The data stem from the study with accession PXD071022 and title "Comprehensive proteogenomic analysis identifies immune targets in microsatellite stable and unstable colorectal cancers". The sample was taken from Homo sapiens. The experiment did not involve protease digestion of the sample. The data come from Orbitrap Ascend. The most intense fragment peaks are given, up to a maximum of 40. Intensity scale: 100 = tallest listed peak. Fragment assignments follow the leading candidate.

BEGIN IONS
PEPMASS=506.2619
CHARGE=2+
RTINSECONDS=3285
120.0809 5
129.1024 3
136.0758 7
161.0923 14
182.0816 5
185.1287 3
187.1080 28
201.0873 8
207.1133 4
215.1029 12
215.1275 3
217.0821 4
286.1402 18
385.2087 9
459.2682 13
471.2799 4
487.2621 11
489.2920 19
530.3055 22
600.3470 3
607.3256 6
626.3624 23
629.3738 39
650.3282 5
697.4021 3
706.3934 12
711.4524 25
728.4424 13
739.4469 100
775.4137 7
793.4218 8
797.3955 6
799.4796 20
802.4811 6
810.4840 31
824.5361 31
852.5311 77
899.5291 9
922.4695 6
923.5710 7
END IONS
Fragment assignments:
607.3256,b5
706.3934,b6
793.4218,b7
922.4695,b8
201.0873,y2-H2O
775.4137,b7-H2O
120.0809,immonium F
136.0758,immonium Y
Suggested sequence: KPFAYVSEA [0.90]
Formula: C48H70N10O14; Precursor error: +1.9 ppm; Explained intensity: 9%; Bond coverage: 4 of 8; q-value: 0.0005; Protein: Zinc transporter 6 (SLC30A6, Q6NXT4); Residues: 158-166; Precursor neutral mass: 1010.509 Da